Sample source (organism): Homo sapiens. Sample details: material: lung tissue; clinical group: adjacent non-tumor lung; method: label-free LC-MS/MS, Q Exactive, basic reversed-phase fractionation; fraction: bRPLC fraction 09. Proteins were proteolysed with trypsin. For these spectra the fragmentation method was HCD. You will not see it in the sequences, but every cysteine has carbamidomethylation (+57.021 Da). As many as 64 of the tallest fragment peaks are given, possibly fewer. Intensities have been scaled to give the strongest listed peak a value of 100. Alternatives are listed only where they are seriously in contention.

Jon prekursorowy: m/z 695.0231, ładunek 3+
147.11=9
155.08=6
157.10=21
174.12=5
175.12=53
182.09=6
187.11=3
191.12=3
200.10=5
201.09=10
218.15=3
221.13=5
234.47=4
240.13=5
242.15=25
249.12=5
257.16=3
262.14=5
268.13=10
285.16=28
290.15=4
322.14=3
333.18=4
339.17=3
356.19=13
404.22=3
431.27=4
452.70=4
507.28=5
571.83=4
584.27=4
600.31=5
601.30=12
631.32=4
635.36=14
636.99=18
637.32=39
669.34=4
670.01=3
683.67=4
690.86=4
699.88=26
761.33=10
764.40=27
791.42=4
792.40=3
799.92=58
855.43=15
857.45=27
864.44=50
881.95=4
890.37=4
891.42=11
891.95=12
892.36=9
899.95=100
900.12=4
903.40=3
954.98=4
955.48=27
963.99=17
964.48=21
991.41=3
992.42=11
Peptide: (+43.01)-LQAEAEEQKRPAEEQKR (prob. 99%)
Modifications: carbamylation on the N-terminus; Elemental formula: C85H143N29O32; Precursor mass error: +1.0 ppm; Source protein: LIM domain only protein 7 (LMO7, Q8WWI1); Protein's organism: Homo sapiens; Neutral mass: 2082.047 Da
Peak labels:
* 175.12 = y(1) +R
* 431.27 = y(3) +QK
* 857.45 = y(7)
* 507.28 = y(8)²⁺ +R
* 635.36 = y(10)²⁺ +QK
* 699.88 = y(11)²⁺ +E
* 764.40 = y(12)²⁺ +E
* 799.92 = y(13)²⁺ +A
* 864.44 = y(14)²⁺ +E
* 899.95 = y(15)²⁺ +A
* 600.31 = y(15)³⁺
* 963.99 = y(16)²⁺ +Q
* 157.10 = b(1) +(+43.01)-L
* 285.16 = b(2) +Q
* 356.19 = b(3) +A
* 855.43 = y(14)-H2O²⁺
* 955.48 = y(16)-NH3²⁺
* 268.13 = b(2)-NH3
* 339.17 = b(3)-NH3
* 257.16 = a(2)
* 200.10 = int QA
* 201.09 = int AE